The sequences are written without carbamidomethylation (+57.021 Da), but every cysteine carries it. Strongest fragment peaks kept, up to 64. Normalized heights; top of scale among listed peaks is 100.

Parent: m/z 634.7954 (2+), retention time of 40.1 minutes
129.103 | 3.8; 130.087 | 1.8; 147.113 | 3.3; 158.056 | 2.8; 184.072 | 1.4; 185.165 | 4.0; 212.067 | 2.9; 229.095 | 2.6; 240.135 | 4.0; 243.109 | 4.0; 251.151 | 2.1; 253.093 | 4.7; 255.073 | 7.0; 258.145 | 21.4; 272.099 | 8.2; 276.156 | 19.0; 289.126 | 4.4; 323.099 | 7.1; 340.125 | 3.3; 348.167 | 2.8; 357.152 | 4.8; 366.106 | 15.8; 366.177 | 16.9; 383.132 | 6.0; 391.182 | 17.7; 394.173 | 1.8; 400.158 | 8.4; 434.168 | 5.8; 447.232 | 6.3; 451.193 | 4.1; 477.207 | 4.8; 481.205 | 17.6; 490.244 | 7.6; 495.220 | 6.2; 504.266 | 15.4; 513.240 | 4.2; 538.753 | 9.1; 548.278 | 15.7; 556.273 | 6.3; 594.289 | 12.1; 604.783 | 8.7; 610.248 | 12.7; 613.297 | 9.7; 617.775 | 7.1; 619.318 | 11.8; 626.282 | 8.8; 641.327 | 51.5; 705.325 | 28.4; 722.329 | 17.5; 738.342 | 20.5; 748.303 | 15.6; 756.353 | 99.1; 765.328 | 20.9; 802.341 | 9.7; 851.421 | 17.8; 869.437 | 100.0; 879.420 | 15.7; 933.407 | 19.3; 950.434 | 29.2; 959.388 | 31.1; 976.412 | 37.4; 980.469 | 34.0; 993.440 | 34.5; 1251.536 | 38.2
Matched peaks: 147.113: y1 +K, 276.156: y2 +E, 391.182: y3 +D, 504.266: y4 +I, 641.327: y5 +H, 756.353: y6 +D, 869.437: y7 +I, 556.273: y9^2 +NQ, 158.056: b1 +(carb)-N, 272.099: b2 +N, 400.158: b3 +Q, 513.240: b4 +I, 765.328: b6 +DH, 993.440: b8 +ID, 129.103: y1-H2O, 130.087: y1-NH3, 258.145: y2-H2O, 738.342: y6-H2O, 851.421: y7-H2O, 980.469: y8-NH3, 490.244: y8-H2O^2, 255.073: b2-NH3, 383.132: b3-NH3, 748.303: b6-NH3, 976.412: b8-NH3, 626.282: precursor-NH3^2, 243.109: int. NQ, 251.151: int. HI, 253.093: int. DH, 366.177: int. IDH, 481.205: int. DHID, 495.220: int. HIDE
Best candidate: (carb)-NNQIDHIDEK 0.90
Calculated mass: 1267.5793 Da
Explained intensity: 64%
Residues whose order the peaks leave open: none

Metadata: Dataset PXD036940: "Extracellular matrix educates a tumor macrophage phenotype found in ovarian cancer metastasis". Taxon: Homo sapiens. The sample: clinical group: ovarian cancer metastasis; extract: ECM enrichment, urea solubilization, trypsin digest. The digestion used trypsin. Run on Q Exactive.